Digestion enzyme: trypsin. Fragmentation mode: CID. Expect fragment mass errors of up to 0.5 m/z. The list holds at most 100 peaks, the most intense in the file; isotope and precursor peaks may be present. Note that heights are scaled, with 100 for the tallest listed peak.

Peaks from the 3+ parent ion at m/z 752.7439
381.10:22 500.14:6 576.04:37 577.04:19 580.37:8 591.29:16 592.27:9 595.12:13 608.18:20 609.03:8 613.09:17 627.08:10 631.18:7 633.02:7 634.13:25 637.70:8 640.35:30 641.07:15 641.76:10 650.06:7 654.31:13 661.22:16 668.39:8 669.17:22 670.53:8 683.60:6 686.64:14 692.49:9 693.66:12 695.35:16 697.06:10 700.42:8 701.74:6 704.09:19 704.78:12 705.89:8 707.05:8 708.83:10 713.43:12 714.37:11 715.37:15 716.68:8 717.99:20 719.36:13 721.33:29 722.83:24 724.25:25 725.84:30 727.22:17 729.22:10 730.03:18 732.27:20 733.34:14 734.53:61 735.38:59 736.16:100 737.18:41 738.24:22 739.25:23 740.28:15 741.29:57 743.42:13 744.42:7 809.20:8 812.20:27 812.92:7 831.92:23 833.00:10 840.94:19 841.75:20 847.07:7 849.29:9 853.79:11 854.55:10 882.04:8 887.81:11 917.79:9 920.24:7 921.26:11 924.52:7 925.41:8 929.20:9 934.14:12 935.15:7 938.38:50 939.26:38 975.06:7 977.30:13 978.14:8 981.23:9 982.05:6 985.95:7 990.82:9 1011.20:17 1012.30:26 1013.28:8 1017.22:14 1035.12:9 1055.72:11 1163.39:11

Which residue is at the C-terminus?
It is lysine (K).

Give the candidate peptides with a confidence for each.
FGM(ox)TPLLAAVYVGALQNIFSK (99%)

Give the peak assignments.
381.10 → y3
608.18 → y5
736.16 → y6
849.29 → y7
920.24 → y8
977.30 → y9
741.29 → y14^2
853.79 → y16^2
640.35 → b12^2
882.04 → b17^2
938.38 → b18^2
500.14 → b10-H2O^2
631.18 → b12-H2O^2
609.03 → y5 M+1
737.18 → y6 M+1
978.14 → y9 M+1

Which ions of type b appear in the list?
b12, b17 and b18.

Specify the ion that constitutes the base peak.
The ion y6 gives the peak at m/z 736.16; it corresponds to the last 6 residues (QNIFSK), charge 1+.

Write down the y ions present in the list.
y3, y5, y6, y7, y8, y9, y14 and y16.

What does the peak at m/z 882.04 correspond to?
The ion at m/z 882.04 is b17^2, corresponding to the first 17 residues (FGMTPLLAAVYVGALQN), charge 2+.